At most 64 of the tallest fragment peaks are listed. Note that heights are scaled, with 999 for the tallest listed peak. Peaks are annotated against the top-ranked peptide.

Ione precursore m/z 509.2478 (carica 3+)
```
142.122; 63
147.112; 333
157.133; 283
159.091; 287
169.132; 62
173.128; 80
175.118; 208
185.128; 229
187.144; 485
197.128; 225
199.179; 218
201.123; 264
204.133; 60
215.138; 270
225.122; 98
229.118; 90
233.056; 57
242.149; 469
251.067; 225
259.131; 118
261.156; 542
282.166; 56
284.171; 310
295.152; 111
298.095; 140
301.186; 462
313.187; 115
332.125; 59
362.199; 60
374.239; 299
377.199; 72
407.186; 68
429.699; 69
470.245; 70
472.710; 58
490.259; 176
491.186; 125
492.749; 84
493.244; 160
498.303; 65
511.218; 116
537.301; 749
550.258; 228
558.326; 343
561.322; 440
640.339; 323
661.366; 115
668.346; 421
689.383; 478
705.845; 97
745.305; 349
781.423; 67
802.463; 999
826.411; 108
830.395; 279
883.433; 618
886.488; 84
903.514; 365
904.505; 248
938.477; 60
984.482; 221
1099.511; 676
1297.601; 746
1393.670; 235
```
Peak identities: 147.112 y1 +K, 204.133 y2 +G, 261.156 y3 +G, 374.239 y4 +I, 537.301 y5 +Y, 668.346 y6 +M, 781.423 y7 +L, 298.095 b2 +C[+57.0215]H, 745.305 b6, 429.699 b7++ +L
Candidate sequences:
- C[+57.0215]HKGFDLMYIGGK (very strong, 99%)
Molecular formula: C68H104N18O18S2
Monoisotopic mass: 1524.7217 Da
Precursor error: -0.1 ppm
Backbone bonds with an ion: 8 of 12
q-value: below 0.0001
Protein match: Nephronectin (NPNT, Q6UXI9)
Organism: Homo sapiens

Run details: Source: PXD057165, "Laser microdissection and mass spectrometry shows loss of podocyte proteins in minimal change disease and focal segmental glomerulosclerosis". Organism: Homo sapiens. Recorded for this sample: material: kidney glomeruli (laser-microdissected, FFPE biopsy); clinical group: membranous nephropathy. enzyme=trypsin. Instrument: Q Exactive.